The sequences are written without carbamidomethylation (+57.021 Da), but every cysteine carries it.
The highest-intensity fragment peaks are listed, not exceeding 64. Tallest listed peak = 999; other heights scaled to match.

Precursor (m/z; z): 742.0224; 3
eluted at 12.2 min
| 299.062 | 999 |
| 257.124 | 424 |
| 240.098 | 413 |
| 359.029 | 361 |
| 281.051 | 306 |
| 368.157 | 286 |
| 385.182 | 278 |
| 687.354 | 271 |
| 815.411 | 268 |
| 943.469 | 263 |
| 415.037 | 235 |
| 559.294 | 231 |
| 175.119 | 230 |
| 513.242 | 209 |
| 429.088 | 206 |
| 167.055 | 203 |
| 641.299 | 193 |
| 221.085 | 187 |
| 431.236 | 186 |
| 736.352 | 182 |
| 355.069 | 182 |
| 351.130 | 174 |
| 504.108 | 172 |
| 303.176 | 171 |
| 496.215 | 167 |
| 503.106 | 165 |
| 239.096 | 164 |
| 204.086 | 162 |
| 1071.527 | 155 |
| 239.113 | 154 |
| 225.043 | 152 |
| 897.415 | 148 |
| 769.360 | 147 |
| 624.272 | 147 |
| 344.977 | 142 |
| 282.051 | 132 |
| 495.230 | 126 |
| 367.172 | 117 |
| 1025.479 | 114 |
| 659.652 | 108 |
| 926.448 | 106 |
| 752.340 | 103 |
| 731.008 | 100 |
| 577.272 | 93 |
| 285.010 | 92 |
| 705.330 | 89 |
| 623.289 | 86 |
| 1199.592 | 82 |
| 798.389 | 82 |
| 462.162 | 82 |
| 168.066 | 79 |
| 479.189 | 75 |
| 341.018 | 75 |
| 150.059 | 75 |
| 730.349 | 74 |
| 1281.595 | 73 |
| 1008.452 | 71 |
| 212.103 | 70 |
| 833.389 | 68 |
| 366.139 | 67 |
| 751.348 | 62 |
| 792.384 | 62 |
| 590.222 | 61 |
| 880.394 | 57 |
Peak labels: y1 at 175.119, b2-H2O at 239.113, b2-NH3 at 240.098, b2 at 257.124, y2 at 303.176, b3-H2O at 367.172, b3-NH3 at 368.157, b3 at 385.182, y3 at 431.236, b4-H2O at 495.230, b4-NH3 at 496.215, b4 at 513.242, y4 at 559.294, b5-H2O at 623.289, b5-NH3 at 624.272, b5 at 641.299, y5 at 687.354, p-NH3^3+ at 736.352, b6-H2O at 751.348, b6 at 769.360, y12^2+ at 792.384, y6-NH3 at 798.389, y6 at 815.411, b7-NH3 at 880.394, b7 at 897.415, y7-NH3 at 926.448, y7 at 943.469, b8-NH3 at 1008.452, b8 at 1025.479, y8 at 1071.527, y9 at 1199.592, b10 at 1281.595
Rank 1: QQQQQQQQQQQQQQQQR
Certainty: secure, 99%
PTMs: none
Calculated monoisotopic mass: 2223.0489 Da
Intensity explained: 51%
Cleavages seen: 15 of 16
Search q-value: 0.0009
Cleavage: one end was not made by the enzyme

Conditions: Peptides were produced with trypsin as the protease. Acquired with HCD fragmentation.